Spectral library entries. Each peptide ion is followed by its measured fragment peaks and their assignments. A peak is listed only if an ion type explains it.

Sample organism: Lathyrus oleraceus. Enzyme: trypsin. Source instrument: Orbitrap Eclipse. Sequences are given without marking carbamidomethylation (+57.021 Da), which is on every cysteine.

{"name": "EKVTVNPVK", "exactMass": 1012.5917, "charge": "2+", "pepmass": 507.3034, "mz_array": [84.0441, 84.0804, 129.1017, 130.0858, 147.1126, 240.1343, 339.2034, 343.2343, 357.2131, 440.2504, 442.7825, 457.2774, 498.2981, 556.3458, 653.3589, 657.3934, 756.4622], "intensity_array": [14, 32, 100, 18, 29, 60, 20, 37, 17, 10, 12, 21, 27, 12, 9, 66, 83], "ion": ["Imm-E-H2O", "Imm-K-NH3", "y1-H2O+", "y1-NH3+", "y1+", "b2-H2O+", "b3-H2O+", "y3+", "b3+", "b4-H2O+", "y8++", "y4+", "p-H2O++", "y5+", "b6-H2O+", "y6+", "y7+"]}
Reliability: high

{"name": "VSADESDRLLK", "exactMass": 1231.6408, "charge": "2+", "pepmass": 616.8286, "mz_array": [129.1008, 130.0847, 131.0800, 147.1115, 159.0751, 159.1113, 169.0958, 187.1063, 240.1329, 260.1949, 274.1023, 373.1709, 403.1449, 421.7404, 430.7446, 488.2579, 523.7771, 529.3815, 558.2886, 567.2929, 607.8211, 644.4102, 731.4409, 842.4706, 860.4820, 945.4648, 957.4990, 973.4584, 975.5105, 1046.5476, 1058.5461, 1086.5417, 1115.5693, 1133.5782], "intensity_array": [13, 16, 6, 26, 5, 25, 13, 23, 14, 8, 9, 9, 5, 5, 10, 12, 43, 17, 9, 100, 14, 8, 33, 7, 32, 5, 6, 14, 44, 52, 8, 23, 5, 34], "ion": ["y1-H2O+", "y1-NH3+", "SA-CO internal", "y1+", "SA internal", "a2+", "b2-H2O+", "b2+", "b3-H2O+", "y2+", "SAD internal", "b4+", "SADE internal", "y7-H2O++", "y7++", "y8++", "y9++", "y4+", "y10-H2O++", "y10++", "p-H2O++", "y5+", "y6+", "y7-H2O+", "y7+", "a9+", "y8-H2O+", "b9+", "y8+", "y9+", "a10+", "b10+", "y10-H2O+", "y10+"]}
Reliability: high

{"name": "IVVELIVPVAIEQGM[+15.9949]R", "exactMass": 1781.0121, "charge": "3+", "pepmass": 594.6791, "mz_array": [169.1335, 175.1191, 185.1649, 197.1285, 213.1599, 215.1391, 229.1185, 243.1343, 268.1659, 312.2287, 315.1777, 328.1872, 342.2029, 356.2186, 379.1765, 441.2715, 443.2372, 455.2871, 507.2349, 508.7641, 526.3608, 554.3555, 572.2791, 636.2773, 667.4393, 685.3634, 749.3605, 756.3995, 766.5071, 820.3971, 855.4678, 919.4651, 952.5190, 1016.5175], "intensity_array": [57, 11, 67, 30, 41, 12, 30, 19, 35, 14, 15, 17, 48, 22, 27, 62, 38, 52, 48, 32, 15, 100, 59, 81, 70, 42, 50, 84, 40, 94, 19, 21, 83, 75], "ion": ["VP-CO internal", "y1+", "a2+", "VP internal", "b2+", "EL-CO internal", "VE internal", "EL internal", "PVA internal", "b3+", "y3-CH4SO+", "VVE internal", "VEL internal", "ELI internal", "y3+", "b4+", "y4-CH4SO+", "VELI internal", "y4+", "y9++", "a5+", "b5+", "y5-CH4SO+", "y5+", "b6+", "y6-CH4SO+", "y6+", "y7-CH4SO+", "b7+", "y7+", "y8-CH4SO+", "y8+", "y9-CH4SO+", "y9+"]}
Reliability: high